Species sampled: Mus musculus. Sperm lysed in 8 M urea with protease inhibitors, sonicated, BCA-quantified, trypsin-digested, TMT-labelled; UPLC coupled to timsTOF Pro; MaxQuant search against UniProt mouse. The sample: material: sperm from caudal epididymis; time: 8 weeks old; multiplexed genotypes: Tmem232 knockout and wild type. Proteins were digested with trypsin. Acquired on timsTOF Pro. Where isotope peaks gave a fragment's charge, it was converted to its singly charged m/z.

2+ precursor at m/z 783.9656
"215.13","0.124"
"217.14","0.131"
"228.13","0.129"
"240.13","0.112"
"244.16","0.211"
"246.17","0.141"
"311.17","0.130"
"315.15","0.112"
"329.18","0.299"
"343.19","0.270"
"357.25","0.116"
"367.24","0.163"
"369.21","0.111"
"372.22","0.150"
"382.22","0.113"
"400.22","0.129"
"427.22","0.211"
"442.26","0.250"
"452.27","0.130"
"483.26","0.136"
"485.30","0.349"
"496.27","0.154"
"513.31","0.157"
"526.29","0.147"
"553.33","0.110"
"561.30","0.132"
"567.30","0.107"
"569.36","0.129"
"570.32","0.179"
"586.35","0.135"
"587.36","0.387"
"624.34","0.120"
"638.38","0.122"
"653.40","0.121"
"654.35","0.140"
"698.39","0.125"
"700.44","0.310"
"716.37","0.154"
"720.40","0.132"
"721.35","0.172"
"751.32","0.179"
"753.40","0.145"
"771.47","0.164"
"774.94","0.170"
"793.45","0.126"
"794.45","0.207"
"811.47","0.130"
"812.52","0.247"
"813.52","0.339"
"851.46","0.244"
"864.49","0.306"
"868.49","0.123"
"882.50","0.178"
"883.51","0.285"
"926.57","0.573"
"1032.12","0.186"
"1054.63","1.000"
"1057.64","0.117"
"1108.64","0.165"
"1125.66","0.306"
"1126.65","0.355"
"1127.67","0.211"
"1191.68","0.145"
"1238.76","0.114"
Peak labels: b_2+ 215.13, y_2+ 244.16, b_3-H2O+ 311.17, b_3+ 329.18, y_3+ 357.25, y_4+ 485.30, b_5-NH3+ 496.27, b_5+ 513.31, y_5+ 586.35, b_6-NH3+ 624.34, y_7+ 812.52, b_8-NH3+ 851.46, b_8+ 868.49, y_8+ 926.57, y_9+ 1054.63, y_10-NH3+ 1108.64, y_10+ 1125.66, y_11+ 1238.76
Call: TLNLAQNLLTQLPK
Confidence in the match: 99%
Runners-up: none
Intensity explained: 36%; Bonds covered: 11 of 13; Protein: Carboxypeptidase N subunit 2 (Cpn2, Q9DBB9); Location: 173-186; Taxon: Mus musculus; Measured neutral mass: 1565.917 Da